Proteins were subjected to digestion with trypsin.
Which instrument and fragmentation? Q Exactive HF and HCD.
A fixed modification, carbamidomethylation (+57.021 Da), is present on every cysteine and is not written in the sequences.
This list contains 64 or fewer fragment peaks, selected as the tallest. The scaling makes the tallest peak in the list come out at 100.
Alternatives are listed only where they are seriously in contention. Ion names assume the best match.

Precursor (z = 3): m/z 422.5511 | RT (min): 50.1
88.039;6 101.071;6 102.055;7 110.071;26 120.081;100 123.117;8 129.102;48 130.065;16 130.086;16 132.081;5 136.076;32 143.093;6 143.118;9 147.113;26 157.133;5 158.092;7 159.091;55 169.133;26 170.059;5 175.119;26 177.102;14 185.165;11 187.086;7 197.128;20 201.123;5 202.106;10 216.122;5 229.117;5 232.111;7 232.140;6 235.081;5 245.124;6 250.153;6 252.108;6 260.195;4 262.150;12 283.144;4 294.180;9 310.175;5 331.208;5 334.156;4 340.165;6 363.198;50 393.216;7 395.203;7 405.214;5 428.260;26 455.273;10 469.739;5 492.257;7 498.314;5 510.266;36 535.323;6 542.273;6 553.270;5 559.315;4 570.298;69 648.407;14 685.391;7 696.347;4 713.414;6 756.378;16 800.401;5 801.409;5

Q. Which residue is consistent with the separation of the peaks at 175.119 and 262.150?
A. A residue mass of 87.032, that of serine (S), matches the observed gap of 87.031.

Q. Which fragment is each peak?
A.
175.119	y1 +R
262.150	y2 +S
363.198	y3 +T
510.266	y4 +F
696.347	y5 +W
455.273	b5
570.298	b6 +D
756.378	b7 +W
158.092	y1-NH3
245.124	y2-NH3
492.257	y4-H2O
340.165	y5-NH3^2
553.270	b6-NH3
334.156	int. WF
88.039	immonium D
120.081	immonium F
159.091	immonium W

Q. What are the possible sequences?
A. {"RLAGGDWFTSR": "99%"}

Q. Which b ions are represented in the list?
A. b5, b6 and b7.